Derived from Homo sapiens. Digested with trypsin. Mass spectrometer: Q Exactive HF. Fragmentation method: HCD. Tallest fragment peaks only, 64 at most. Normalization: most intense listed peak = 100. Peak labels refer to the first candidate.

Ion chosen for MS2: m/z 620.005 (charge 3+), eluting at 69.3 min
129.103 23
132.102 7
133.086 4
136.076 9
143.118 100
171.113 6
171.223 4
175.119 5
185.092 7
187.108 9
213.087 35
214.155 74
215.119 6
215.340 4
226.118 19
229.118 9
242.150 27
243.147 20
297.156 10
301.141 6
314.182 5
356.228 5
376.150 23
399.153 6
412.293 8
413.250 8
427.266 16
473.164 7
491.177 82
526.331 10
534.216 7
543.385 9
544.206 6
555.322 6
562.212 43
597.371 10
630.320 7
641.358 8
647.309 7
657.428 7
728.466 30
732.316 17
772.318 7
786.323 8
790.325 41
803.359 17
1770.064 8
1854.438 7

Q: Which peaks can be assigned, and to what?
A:
132.102  y1
136.076  Y immonium
143.118  a1
171.113  b1
214.155  a2
242.150  b2
314.182  internal-ANK
356.228  y7-17^2
376.150  internal-PDY
412.293  internal-KIGI
413.250  internal-VANK
427.266  internal-ANKI
491.177  internal-PDYD
543.385  y5
562.212  internal-PDYDA
657.428  y6
728.466  y7
732.316  b6
803.359  b7

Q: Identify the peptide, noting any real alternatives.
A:
  (cam)-LAPDYDALDVANKIGII (confidence 85%)